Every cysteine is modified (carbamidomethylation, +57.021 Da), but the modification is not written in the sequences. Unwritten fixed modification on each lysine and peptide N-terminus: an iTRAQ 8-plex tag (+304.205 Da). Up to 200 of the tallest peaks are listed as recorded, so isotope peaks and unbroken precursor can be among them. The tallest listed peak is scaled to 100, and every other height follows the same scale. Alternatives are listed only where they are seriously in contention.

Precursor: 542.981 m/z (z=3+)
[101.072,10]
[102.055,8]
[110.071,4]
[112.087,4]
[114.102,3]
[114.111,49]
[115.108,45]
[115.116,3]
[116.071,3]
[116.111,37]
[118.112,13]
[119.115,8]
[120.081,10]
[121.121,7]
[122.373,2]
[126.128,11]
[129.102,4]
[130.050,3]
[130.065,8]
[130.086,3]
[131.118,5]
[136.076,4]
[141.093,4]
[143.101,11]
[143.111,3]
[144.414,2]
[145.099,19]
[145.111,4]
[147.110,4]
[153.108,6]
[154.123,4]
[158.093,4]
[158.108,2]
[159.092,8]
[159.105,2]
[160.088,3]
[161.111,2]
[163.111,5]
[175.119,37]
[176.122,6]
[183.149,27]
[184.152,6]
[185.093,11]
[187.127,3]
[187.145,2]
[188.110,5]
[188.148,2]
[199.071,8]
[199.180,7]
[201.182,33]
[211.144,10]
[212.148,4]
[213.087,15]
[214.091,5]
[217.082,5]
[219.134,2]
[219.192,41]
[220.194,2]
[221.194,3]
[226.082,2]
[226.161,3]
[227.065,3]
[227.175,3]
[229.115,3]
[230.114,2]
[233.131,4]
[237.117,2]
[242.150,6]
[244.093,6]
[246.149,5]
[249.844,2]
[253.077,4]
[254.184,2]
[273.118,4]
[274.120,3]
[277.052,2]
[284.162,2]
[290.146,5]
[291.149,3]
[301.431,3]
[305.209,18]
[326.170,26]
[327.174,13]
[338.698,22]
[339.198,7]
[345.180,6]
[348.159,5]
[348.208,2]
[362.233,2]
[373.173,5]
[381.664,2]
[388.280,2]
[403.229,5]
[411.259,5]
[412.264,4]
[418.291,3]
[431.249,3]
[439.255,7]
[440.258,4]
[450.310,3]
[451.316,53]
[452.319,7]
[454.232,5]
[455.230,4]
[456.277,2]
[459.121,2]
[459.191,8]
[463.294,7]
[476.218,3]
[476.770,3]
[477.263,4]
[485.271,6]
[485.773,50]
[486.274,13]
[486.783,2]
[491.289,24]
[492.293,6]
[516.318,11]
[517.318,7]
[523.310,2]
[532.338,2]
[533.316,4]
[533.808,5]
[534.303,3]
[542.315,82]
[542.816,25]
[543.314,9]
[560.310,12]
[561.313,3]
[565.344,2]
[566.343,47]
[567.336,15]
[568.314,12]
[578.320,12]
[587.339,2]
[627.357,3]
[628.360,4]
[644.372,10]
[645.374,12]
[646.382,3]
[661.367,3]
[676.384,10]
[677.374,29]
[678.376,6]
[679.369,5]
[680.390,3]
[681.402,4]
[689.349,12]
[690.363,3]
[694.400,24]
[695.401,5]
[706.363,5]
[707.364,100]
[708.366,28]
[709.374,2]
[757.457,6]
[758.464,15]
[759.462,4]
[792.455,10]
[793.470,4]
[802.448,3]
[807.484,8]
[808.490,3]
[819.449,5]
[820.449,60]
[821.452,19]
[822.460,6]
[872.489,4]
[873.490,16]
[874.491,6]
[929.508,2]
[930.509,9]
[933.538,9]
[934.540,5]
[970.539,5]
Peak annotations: 101.072 is imm(Q), 102.055 is imm(E), 114.102 is tag reporter, 114.111 is tag reporter, 115.108 is tag reporter, 115.116 is tag reporter, 116.111 is tag reporter, 118.112 is tag reporter, 119.115 is tag reporter, 121.121 is tag reporter, 159.092 is imm(W), 226.161 is y1^2+, 305.209 is tag ion, 338.698 is y3-H2O^2+, 339.198 is y3-H2O^2+ isotope, 451.316 is y1, 452.319 is y1 isotope, 463.294 is a1, 491.289 is b1, 492.293 is b1 isotope, 560.310 is b2-H2O, 561.313 is b2-H2O isotope, 566.343 is y2, 578.320 is b2, 676.384 is y3-H2O, 677.374 is y3-NH3, 678.376 is y3-NH3 isotope, 679.369 is a3, 689.349 is b3-H2O, 694.400 is y3, 695.401 is y3 isotope, 707.364 is b3, 708.366 is b3 isotope, 709.374 is b3 2nd isotope, 792.455 is a4, 807.484 is y4, 808.490 is y4 isotope, 820.449 is b4, 821.452 is b4 isotope, 822.460 is b4 2nd isotope, 933.538 is b5, 934.540 is b5 isotope
Hits:
1. WSELLQDK - 99%
PTMs: only the fixed ones | Chemical formula: C60[13C]14H119N17[15N]2O21 | Calculated mass: 1625.9238 Da | Intensity explained: 44% | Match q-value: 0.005 | Measured neutral mass: 1625.921 Da

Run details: Species of origin: Penaeus vannamei. Recorded for this sample: material: hepatopancreas; treatment: white spot syndrome virus infection; time: 12 h post infection. The peptides result from digestion with trypsin. Run on Q Exactive HF.